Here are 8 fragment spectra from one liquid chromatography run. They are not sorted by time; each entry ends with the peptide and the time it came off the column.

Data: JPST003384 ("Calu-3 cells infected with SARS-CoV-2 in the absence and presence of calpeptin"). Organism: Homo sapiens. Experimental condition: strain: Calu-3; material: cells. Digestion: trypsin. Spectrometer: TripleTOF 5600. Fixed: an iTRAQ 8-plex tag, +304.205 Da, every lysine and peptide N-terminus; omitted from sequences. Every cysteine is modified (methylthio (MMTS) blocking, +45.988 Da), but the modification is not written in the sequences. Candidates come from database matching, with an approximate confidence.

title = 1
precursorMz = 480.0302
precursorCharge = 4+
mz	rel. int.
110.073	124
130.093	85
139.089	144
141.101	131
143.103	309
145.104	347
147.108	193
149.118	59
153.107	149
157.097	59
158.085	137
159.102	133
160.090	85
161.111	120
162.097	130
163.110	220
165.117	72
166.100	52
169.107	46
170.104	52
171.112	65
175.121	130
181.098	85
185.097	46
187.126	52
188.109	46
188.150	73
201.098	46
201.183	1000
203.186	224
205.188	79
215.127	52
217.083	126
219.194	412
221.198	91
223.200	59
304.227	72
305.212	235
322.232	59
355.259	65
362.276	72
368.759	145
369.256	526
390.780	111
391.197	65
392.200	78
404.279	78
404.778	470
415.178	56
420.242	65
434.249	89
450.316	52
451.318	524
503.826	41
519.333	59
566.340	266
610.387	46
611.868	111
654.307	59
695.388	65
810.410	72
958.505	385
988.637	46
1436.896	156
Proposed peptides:
#1 KAPTTDEDK (prob. 0.99)
Peak assignments: tag ion 305.21, b1(2+) 369.26, b2(2+) 404.78, int. PTTD 415.18, y1 451.32, b4(2+) 503.83, y2 566.34, b6(2+) 611.87, y3 695.39, y4 810.41, b4-H2O 988.64
RT: 24.2 min

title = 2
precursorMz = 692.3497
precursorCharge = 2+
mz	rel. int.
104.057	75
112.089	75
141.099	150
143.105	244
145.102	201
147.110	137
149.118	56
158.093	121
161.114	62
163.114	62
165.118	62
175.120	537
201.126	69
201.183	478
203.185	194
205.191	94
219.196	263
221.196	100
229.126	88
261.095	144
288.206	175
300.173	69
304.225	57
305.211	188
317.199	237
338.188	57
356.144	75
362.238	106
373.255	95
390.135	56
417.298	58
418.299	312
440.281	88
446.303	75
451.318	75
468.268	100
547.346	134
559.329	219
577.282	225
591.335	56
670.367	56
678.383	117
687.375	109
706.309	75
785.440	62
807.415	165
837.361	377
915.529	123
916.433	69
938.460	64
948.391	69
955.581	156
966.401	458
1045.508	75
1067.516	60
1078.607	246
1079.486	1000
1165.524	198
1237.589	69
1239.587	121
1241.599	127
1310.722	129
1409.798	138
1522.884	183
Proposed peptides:
#1 LEMEMEAAR (prob. 0.99)
Peak assignments: immonium R-NH3 112.09, y1-NH3 158.09, y1 175.12, y2-NH3 229.13, y3 317.20, int. EME 390.14, b1 418.30, b2 547.35, y5 577.28, b3 678.38, y6 706.31, b4 807.42, y7 837.36, b5 938.46, y8-H2O 948.39, y8 966.40, b6 1067.52
RT: 39.5 min

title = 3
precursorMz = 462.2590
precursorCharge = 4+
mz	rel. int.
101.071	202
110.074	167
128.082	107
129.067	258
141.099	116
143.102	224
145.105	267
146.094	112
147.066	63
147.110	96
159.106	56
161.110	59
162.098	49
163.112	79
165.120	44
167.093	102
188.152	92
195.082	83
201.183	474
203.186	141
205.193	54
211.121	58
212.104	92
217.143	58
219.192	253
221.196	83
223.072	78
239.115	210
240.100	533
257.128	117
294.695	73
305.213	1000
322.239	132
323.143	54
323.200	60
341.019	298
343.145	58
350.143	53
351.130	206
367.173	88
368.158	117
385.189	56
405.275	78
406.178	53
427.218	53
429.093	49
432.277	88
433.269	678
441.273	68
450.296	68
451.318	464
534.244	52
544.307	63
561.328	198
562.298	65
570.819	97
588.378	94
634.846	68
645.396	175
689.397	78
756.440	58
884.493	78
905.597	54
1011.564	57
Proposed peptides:
#1 QQQQQQQGHK (prob. 0.99)
Peak assignments: immonium Q 101.07, immonium H 110.07, y2(2+) 294.70, tag ion 305.21, int. QGH 323.14, y3(2+) 323.20, a1 405.28, b1 433.27, y1 451.32, b2-NH3 544.31, b2 561.33, y2 588.38, y8-NH3(2+) 634.85, y3 645.40, b3 689.40, y4-NH3 756.44, y5-NH3 884.49
RT: 17.2 min

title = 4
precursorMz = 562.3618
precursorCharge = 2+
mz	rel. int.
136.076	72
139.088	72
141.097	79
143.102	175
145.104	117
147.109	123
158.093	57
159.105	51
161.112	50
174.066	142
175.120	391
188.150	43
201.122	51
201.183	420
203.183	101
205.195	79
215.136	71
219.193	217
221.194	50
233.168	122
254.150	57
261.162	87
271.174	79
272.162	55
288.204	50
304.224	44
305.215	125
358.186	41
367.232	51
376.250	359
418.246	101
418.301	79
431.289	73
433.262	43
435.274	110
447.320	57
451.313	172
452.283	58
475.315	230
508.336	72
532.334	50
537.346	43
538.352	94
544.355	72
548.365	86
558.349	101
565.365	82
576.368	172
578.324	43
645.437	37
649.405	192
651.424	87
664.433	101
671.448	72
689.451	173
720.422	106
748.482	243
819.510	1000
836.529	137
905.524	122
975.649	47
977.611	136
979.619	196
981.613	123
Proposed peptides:
#1 AVTIFIR (prob. 0.98)
Peak assignments: y1-NH3 158.09, y1 175.12, y2-NH3 271.17, y2 288.20, tag ion 305.22, b1 376.25, y3-NH3 418.25, y3 435.27, a2 447.32, b2 475.32, y4 548.37, b3-H2O 558.35, b3 576.37, y5 649.41, b4-H2O 671.45, b4 689.45, y6 748.48, b5 836.53
RT: 44.9 min

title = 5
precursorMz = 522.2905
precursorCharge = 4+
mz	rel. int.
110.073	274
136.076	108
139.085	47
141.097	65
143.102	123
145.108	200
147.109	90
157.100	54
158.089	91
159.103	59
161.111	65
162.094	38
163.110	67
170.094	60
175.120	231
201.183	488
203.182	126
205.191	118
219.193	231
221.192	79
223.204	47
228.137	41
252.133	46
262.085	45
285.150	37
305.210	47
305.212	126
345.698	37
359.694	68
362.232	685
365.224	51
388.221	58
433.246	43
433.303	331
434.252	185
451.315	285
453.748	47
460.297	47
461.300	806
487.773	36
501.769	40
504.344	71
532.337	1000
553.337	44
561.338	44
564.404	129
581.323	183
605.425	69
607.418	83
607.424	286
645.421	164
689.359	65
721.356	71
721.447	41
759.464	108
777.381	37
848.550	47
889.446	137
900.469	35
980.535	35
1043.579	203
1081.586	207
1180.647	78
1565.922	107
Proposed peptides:
#1 GVAINM[+15.9949]VTEEDKR (prob. 0.99)
Peak assignments: y1 175.12, int. NM[+15.9949] 262.09, tag ion 305.21, b1 362.23, a2 433.30, b2 461.30, a3 504.34, b3 532.34, y2 607.42, b4 645.42, y9(2+) 721.36, b5 759.46, y5 980.54, y6 1081.59, y7 1180.65
RT: 32.1 min

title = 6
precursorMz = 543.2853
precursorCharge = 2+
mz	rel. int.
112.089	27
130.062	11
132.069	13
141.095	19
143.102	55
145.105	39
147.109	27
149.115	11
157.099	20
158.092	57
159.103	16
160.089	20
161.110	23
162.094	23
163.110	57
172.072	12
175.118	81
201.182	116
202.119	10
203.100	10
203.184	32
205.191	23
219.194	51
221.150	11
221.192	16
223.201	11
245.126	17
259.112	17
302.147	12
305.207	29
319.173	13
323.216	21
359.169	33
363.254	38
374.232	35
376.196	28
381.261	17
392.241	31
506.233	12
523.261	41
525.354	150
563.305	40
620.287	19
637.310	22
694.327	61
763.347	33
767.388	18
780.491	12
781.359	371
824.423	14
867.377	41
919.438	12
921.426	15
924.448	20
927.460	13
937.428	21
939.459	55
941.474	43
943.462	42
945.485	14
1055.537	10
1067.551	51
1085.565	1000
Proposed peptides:
#1 SGNFGGSR (prob. 0.99)
Peak assignments: y1-NH3 158.09, y1 175.12, y2-NH3 245.13, y3-NH3 302.15, y3 319.17, y4-NH3 359.17, y4 376.20, b1 392.24, y5-NH3 506.23, y5 523.26, b3 563.31, y6-NH3 620.29, y6 637.31, y7 694.33, b5 767.39, b6 824.42, precursor 1085.57
RT: 21.4 min

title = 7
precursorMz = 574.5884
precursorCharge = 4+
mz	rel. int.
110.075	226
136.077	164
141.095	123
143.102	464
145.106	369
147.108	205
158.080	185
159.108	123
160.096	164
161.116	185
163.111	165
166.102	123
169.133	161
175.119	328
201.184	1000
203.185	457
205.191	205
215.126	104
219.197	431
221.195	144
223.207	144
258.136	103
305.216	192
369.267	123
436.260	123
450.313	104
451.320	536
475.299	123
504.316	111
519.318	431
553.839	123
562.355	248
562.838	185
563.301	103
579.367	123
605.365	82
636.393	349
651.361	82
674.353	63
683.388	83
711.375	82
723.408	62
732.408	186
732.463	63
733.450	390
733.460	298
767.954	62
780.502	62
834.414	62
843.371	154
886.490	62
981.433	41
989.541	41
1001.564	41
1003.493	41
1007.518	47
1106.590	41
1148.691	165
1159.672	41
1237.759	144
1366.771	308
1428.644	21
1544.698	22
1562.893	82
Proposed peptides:
#1 KGQDSIEPVPGQK (prob. 0.99)
Peak assignments: b1(2+) 369.27, y1 451.32, b4(2+) 519.32, y2-NH3 562.36, b5(2+) 562.84, y2 579.37, y3 636.39, b8-H2O(2+) 723.41, b8(2+) 732.41, y4 733.45, b6 1237.76, b7 1366.77, b9 1562.89
RT: 30.2 min

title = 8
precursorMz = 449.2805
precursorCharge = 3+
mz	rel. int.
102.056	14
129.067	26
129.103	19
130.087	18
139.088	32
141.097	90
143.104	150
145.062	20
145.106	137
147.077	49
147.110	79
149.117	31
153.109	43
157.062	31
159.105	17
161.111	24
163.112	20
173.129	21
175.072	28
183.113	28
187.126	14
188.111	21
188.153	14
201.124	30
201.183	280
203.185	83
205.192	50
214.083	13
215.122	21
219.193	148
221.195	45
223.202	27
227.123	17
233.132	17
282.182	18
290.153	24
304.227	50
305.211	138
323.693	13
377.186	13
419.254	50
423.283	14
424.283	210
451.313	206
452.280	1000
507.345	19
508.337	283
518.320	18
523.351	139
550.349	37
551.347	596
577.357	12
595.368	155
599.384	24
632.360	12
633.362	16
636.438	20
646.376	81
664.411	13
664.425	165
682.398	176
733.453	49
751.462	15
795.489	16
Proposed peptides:
#1 FVLSSGK (prob. 0.99)
Peak assignments: int. SG 145.06, int. SS-CO 147.08, int. SS-H2O 157.06, int. LS-CO 173.13, int. SS 175.07, int. LS-H2O 183.11, int. LS 201.12, tag ion 305.21, a1 424.28, y1 451.31, b1 452.28, y2 508.34, a2 523.35, b2 551.35, y3-H2O 577.36, y3 595.37, a3 636.44, b3 664.43, y4 682.40, b4-H2O 733.45, b4 751.46, y5 795.49
RT: 37.1 min